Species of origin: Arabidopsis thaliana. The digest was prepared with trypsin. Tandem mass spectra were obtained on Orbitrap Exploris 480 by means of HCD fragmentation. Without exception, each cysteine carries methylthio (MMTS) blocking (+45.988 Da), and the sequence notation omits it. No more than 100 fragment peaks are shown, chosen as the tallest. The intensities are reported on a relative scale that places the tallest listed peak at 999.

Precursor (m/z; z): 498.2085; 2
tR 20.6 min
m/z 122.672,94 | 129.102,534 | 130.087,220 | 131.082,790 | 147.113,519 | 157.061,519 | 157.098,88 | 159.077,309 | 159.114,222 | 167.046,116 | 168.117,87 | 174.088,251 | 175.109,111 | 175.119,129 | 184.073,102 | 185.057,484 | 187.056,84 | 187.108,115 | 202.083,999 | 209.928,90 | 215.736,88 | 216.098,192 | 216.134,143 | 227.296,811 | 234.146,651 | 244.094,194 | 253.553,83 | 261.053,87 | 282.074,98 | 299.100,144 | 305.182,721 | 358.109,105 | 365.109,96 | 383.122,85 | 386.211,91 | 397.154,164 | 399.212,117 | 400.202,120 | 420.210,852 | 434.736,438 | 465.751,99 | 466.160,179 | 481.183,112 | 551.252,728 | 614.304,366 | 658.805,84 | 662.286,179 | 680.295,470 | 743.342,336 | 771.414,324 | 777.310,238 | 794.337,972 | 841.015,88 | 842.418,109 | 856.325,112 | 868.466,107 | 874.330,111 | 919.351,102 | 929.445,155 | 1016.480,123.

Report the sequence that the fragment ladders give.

The neutral mass calculated from the precursor m/z 498.2085 and charge 2+ is 994.402 Da.

y ions, from the C-terminus, starting at water plus a proton (19.018):
y1 147.113: +128.095 = K
y2 234.146: +87.033 = S
y3 305.182: +71.036 = A
y4 420.210: +115.028 = D
y5 551.252: +131.042 = M
y6 680.295: +129.043 = E
y7 794.337: +114.042 = N
Going from the last y ion to the whole peptide (MH+): 201.07 = tentatively N + S, order unknown

That gives [201.07 Da]NEMDASK; these steps do not settle the rest.

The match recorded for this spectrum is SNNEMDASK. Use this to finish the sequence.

SN accounts for the 201.07 gap (calc. 201.075).
The peptide's calculated mass is 994.403 Da.

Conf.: 0.99
Annotated peaks: y1-H2O (129.102), y1-NH3 (130.087), int(AS-CO) (131.082), y1 (147.113), int(AS) (159.077), a2 (174.088), b2-H2O (184.073), b2-NH3 (185.057), b2 (202.083), int(NE-CO) (216.098), y2-H2O (216.134), y2 (234.146), int(NE) (244.094), b3-NH3 (299.100), y3 (305.182), y4 (420.210), y5 (551.252), y6-H2O (662.286), y6 (680.295), y7-NH3 (777.310), y7 (794.337)